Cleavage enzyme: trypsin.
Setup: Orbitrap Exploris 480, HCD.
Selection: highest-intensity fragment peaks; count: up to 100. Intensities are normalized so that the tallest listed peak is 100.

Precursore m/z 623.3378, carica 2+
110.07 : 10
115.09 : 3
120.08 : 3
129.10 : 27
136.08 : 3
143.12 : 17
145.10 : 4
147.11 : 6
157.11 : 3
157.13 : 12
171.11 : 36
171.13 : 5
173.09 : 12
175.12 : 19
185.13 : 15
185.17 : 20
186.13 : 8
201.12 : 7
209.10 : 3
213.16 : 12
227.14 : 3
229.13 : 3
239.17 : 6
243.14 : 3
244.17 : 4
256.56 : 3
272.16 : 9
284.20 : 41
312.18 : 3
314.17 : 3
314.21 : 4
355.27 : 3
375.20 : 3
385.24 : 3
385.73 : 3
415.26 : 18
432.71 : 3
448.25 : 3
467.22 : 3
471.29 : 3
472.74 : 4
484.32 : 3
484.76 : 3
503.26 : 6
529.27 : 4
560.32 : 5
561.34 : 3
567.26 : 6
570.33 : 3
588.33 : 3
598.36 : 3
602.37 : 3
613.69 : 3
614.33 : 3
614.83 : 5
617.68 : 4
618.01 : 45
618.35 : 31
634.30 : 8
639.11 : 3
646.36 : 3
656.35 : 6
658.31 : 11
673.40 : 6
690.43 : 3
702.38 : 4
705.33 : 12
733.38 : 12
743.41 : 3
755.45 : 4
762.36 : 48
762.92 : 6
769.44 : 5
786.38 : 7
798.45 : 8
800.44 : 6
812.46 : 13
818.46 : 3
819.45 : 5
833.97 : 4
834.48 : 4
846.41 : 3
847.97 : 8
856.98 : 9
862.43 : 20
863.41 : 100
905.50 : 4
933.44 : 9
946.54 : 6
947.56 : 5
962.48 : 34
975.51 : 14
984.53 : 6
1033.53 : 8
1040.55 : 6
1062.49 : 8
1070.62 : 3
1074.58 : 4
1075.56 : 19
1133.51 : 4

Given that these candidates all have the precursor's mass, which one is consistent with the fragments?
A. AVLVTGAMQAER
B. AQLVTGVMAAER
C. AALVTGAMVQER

AVLVTGAMQAER, option A.

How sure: confident
What each peak is: 143.12 -> a(2), 157.11 -> y(1)-H2O, 171.11 -> b(2), 175.12 -> y(1), 284.20 -> b(3), 314.21 -> internal LVT, 375.20 -> y(3), 472.74 -> y(9)-H2O++, 484.32 -> b(5), 503.26 -> y(4), 614.33 -> parent-H2O++, 614.83 -> parent-NH3++, 634.30 -> y(5), 743.41 -> b(8), 762.36 -> y(7), 863.41 -> y(8), 962.48 -> y(9), 1075.56 -> y(10)
Probably co-isolated: TAVIEGDIATTR (2+), giving 173.09 -> b(2), 272.16 -> b(3), 385.24 -> b(4), 448.25 -> y(4), 733.38 -> y(7), 862.43 -> y(8), 975.51 -> y(9), 1074.58 -> y(10)